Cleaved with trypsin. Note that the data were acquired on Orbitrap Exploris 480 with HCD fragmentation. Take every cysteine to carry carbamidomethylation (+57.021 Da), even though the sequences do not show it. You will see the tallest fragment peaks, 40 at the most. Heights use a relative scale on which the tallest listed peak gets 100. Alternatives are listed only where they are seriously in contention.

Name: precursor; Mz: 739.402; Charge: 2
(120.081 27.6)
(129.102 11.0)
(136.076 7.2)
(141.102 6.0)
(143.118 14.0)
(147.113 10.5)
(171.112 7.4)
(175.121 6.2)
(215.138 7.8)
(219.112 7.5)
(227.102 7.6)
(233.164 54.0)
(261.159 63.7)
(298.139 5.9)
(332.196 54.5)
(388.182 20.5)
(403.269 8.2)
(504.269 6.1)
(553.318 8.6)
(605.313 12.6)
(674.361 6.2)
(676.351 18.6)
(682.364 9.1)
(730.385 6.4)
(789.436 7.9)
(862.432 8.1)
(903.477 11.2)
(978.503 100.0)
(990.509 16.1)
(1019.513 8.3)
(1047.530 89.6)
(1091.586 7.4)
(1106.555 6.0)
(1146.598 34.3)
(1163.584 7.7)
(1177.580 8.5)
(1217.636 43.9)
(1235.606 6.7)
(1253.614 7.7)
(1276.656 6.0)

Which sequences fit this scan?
{"LFAVGSNLATDLEK": "confident, 99%"}

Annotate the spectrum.
120.081 is imm F, 129.102 is y1-H2O, 143.118 is int(AV-CO), 147.113 is y1, 171.112 is int(AV), 219.112 is int(FA), 233.164 is a2, 261.159 is b2, 332.196 is b3, 504.269 is y4, 605.313 is y5, 676.351 is y6, 730.385 is precursor-H2O 2+, 789.436 is y7, 903.477 is y8, 990.509 is y9, 1047.530 is y10, 1146.598 is y11, 1217.636 is y12

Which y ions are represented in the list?
y1, y4, y5, y6, y7, y8, y9, y10, y11 and y12.

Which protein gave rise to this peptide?
Corrinoid adenosyltransferase (yvqK_1, A0A6N2RJ66, Bacteroides intestinalis), residues 64 to 77 (shared; other genes: 3).